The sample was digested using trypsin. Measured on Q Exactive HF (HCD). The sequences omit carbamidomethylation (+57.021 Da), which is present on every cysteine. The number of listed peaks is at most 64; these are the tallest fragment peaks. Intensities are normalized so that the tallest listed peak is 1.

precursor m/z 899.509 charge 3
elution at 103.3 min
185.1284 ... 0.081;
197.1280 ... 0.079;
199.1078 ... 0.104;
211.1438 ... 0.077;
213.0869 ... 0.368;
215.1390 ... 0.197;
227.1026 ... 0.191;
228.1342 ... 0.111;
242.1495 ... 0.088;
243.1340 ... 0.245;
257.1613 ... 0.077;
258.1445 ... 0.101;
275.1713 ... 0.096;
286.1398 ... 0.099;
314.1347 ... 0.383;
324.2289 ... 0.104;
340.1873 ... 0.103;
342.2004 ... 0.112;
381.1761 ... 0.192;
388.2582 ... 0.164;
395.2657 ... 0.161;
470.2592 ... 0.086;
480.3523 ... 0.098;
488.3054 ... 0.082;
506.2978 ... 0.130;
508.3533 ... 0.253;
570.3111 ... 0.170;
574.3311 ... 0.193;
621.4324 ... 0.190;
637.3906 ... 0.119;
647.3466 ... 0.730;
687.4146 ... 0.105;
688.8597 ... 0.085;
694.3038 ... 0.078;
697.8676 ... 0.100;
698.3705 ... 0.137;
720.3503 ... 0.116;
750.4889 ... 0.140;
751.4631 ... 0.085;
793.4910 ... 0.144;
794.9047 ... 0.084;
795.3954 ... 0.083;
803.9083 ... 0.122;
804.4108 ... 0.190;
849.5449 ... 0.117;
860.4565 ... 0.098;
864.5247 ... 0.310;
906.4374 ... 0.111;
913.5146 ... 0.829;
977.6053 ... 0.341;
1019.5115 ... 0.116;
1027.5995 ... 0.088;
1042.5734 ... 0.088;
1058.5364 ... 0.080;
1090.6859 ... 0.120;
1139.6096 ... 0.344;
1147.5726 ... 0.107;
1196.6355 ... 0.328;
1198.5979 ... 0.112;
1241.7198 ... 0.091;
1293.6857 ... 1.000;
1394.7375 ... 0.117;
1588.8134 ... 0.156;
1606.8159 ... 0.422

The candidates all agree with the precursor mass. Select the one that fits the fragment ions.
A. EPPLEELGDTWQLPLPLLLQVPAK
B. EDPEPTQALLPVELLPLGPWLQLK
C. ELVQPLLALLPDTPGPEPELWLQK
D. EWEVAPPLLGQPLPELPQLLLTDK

C, peptide ELVQPLLALLPDTPGPEPELWLQK. Count the b and y ions that match: 1 for A, 2 for B, 23 for C and 0 for D.

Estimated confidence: high, 95%
Explained peaks:
275.1713 y2
388.2582 y3
574.3311 y4
687.4146 y5
913.5146 y7
1042.5734 y8
1139.6096 y9
570.3111 y9(2+)
1196.6355 y10
1293.6857 y11
647.3466 y11(2+)
1394.7375 y12
697.8676 y12(2+)
1606.8159 y14
803.9083 y14(2+)
860.4565 y15(2+)
243.1340 b2
342.2004 b3
470.2592 b4
793.4910 b7
864.5247 b8
977.6053 b9
1090.6859 b10
257.1613 y2-18
258.1445 y2-17
688.8597 y12-18(2+)
1588.8134 y14-18
794.9047 y14-18(2+)
795.3954 y14-17(2+)
215.1390 a2
185.1284 internal LA
199.1078 internal TP
211.1438 internal PL
213.0869 internal PD
227.1026 internal PE
228.1342 internal VQ
242.1495 internal LQ
314.1347 internal PDT
324.2289 internal PLL
340.1873 internal PEL
381.1761 internal PGPE
395.2657 internal PLLA
508.3533 internal PLLAL
621.4324 internal PLLALL
698.3705 y12(2+) isotope
804.4108 y14(2+) isotope